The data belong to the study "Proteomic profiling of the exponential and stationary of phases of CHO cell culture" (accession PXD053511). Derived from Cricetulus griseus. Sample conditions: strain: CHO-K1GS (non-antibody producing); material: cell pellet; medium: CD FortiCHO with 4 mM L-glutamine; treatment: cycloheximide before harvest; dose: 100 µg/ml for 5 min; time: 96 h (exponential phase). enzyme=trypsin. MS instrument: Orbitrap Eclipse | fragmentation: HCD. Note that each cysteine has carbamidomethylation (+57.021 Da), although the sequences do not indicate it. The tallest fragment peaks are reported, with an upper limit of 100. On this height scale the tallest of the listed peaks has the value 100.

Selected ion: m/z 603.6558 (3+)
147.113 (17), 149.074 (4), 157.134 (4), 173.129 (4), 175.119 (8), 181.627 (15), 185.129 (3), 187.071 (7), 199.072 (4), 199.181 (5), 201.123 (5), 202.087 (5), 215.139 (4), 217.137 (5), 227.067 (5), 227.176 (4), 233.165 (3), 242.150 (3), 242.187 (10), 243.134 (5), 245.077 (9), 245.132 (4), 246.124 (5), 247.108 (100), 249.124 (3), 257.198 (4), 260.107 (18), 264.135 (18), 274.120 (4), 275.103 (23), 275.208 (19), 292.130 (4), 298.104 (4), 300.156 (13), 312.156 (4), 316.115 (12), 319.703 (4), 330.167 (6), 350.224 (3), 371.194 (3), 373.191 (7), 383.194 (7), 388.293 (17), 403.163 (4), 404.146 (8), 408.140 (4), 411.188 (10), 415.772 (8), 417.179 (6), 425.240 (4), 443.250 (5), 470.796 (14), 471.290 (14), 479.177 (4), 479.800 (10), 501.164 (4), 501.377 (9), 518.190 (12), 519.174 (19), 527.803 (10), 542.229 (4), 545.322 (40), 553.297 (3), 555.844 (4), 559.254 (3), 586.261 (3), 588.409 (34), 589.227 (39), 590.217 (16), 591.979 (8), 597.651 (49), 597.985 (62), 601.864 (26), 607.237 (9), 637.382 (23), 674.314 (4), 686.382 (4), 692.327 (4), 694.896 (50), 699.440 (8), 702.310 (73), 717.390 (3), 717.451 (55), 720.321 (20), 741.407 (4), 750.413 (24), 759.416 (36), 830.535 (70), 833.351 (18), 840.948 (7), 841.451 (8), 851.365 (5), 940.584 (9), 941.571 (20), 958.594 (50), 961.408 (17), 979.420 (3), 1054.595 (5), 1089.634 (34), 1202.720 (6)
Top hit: QYEDALMQLESILKK (99%)
Modified residues: none
Formula: C80H133N19O26S
Calculated monoisotopic mass: 1807.9390 Da
Mass error: +3.6 ppm
Bonds covered: 14 of 14
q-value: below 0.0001
Source protein: Cytochrome P450 20A1 isoform X3 (LOC100768685, A0A9J7F765)
Protein positions: 231-245
Neutral mass: 1807.946 Da
Fragment ions:
702.310: b6-H2O+
830.535: y7+
597.985: parent-H2O+++ M+1
717.451: y6+
958.594: y8+
694.896: y12++
597.651: parent-H2O+++
545.322: y9++
589.227: b5-H2O+
759.416: y13++
1089.634: y9+
588.409: y5+
601.864: y10++
750.413: y13-H2O++
637.382: y11++
275.103: b2-NH3+
941.571: y8-NH3+
720.321: b6+
275.208: y2+
519.174: b4-NH3+
833.351: b7-H2O+
264.135: a2+
260.107: internal MQ
961.408: b8-H2O+
388.293: y3+
147.113: y1+
470.796: y8-H2O++
471.290: y8-NH3++
300.156: internal DAL
316.115: internal EDA
518.190: b4-H2O+
242.187: internal LK
479.800: y8++
607.237: b5+
501.377: y4+
245.077: internal ED
940.584: y8-H2O+
699.440: y6-H2O+
404.146: b3-NH3+
841.451: y14++ M+1
415.772: y7++
373.191: internal LMQ
187.071: internal DA
840.948: y14++
1202.720: y10+
330.167: internal LES
243.134: internal LE
227.067: internal ED-H2O
201.123: internal SI
851.365: b7+
443.250: internal LESI
199.181: internal IL-CO
217.137: internal LM-CO
157.134: internal AL-CO
292.130: b2+
274.120: b2-H2O+
257.198: y2-H2O+
173.129: internal SI-CO
227.176: internal IL
312.156: internal LES-H2O
686.382: y12-NH3++
408.140: internal YED
245.132: internal LM
298.104: internal EDA-H2O
692.327: a6+
215.139: internal LE-CO
479.177: internal YEDA
403.163: b3-H2O+
185.129: internal AL
350.224: y6-H2O++
242.150: internal QL
979.420: b8+
371.194: internal QLE